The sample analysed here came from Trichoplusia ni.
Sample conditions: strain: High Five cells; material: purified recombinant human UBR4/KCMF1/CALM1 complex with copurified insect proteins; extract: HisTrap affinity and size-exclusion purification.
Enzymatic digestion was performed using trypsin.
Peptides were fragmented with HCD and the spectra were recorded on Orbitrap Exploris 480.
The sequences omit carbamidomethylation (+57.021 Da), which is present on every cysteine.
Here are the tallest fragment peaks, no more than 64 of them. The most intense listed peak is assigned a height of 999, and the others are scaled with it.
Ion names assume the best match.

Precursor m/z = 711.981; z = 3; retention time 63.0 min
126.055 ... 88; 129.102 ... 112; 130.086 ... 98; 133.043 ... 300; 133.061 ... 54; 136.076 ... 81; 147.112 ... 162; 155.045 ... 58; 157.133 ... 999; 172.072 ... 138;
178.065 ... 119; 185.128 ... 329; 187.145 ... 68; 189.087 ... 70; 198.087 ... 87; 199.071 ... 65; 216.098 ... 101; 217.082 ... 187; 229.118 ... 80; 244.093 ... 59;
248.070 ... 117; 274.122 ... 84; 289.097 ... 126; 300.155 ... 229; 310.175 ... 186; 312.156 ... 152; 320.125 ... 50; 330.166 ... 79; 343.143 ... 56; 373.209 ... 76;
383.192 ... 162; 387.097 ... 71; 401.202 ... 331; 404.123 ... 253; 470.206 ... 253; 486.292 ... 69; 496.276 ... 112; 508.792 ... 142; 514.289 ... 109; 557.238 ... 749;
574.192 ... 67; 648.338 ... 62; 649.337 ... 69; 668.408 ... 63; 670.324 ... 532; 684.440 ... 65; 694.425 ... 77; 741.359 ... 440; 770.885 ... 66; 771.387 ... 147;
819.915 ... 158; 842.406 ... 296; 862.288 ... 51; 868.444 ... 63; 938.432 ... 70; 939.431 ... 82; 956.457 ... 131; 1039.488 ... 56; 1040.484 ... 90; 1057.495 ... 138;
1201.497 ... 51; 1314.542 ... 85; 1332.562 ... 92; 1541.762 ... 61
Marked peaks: y1 (147.112), y2 (310.175), y3 (470.206), y4 (557.238), y5 (670.324), y6 (741.359), y7 (842.406), y8 (956.457), y9 (1057.495), y11 (1332.562), b2 (185.128), b3 (300.155), b4 (401.202), b5 (514.289), y1-H2O (129.102), y1-NH3 (130.086), y8-H2O (938.432), y8-NH3 (939.431), y9-H2O (1039.488), y11-H2O (1314.542), b4-H2O (383.192), b5-H2O (496.276), a2 (157.133), a4 (373.209), a5 (486.292), internal DT-CO (189.087), internal TN-H2O (198.087), internal DT-H2O (199.071), internal TN (216.098), internal DT (217.082), internal ID (229.118), internal QD (244.093), internal SC (248.070), internal LC (274.122), internal CQ (289.097), internal IDT-H2O (312.156), internal IDT (330.166), internal CQD (404.123), imm. C(cam) (133.043), imm. Y (136.076)
ID: AIDTLCQDCTNTAISCYK
Estimated probability: 0.99
Theoretical neutral mass: 2132.9177 Da
Protein: Zinc finger protein 809-like (LOC113505208, A0A7E5WTM2)
Measured neutral mass: 2132.921 Da